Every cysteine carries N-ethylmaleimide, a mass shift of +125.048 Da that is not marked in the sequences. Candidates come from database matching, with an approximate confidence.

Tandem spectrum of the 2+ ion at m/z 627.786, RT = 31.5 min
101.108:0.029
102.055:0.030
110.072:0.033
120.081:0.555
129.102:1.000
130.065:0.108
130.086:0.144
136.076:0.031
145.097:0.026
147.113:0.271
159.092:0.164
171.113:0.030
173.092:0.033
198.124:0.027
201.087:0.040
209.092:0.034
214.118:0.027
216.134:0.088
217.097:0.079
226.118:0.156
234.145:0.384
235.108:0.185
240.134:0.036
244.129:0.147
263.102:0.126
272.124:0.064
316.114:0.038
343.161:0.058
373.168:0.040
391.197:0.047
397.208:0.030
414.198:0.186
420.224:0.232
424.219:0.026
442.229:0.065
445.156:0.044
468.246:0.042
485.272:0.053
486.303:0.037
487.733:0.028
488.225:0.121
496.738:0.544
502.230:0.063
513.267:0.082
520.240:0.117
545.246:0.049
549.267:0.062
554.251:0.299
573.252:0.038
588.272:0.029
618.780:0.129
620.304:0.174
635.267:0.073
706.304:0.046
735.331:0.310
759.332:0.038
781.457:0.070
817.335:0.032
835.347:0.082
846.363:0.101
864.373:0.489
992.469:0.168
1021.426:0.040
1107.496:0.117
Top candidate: FDKEDAEWSK
Probability: 99%
Monoisotopic mass: 1253.5564 Da
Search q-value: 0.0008
Measured neutral mass: 1253.557 Da
Cleavage: one end was not made by the enzyme
Fragment ions: 101.108 [Imm-K]; 102.055 [Imm-E]; 120.081 [Imm-F]; 129.102 [y1-H2O]; 130.086 [y1-NH3]; 147.113 [y1]; 159.092 [Imm-W]; 173.092 [AE-CO internal]; 201.087 [AE internal]; 216.134 [y2-H2O]; 234.145 [y2]; 235.108 [a2]; 244.129 [DK internal]; 263.102 [b2]; 316.114 [EDA internal]; 391.197 [b3]; 420.224 [y3]; 445.156 [EDAE internal]; 487.733 [y8-H2O++]; 488.225 [y8-NH3++]; 496.738 [y8++]; 502.230 [b4-H2O]; 520.240 [b4]; 545.246 [y9-H2O++]; 549.267 [y4]; 554.251 [y9++]; 618.780 [p-H2O++]; 620.304 [y5]; 635.267 [b5]; 706.304 [b6]; 735.331 [y6]; 817.335 [b7-H2O]; 835.347 [b7]; 846.363 [y7-H2O]; 864.373 [y7]; 992.469 [y8]; 1021.426 [b8]; 1107.496 [y9]

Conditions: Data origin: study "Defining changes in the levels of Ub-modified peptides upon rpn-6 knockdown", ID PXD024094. The sample comes from Caenorhabditis elegans. Sample conditions: material: whole worms; genotype: wild type; time: day 5 of adulthood; extract: diGly (K-ε-GG) peptide enrichment; treatment: vector RNAi (control). The proteins were cleaved with trypsin. Spectra were acquired by HCD fragmentation; the instrument was Q Exactive HF.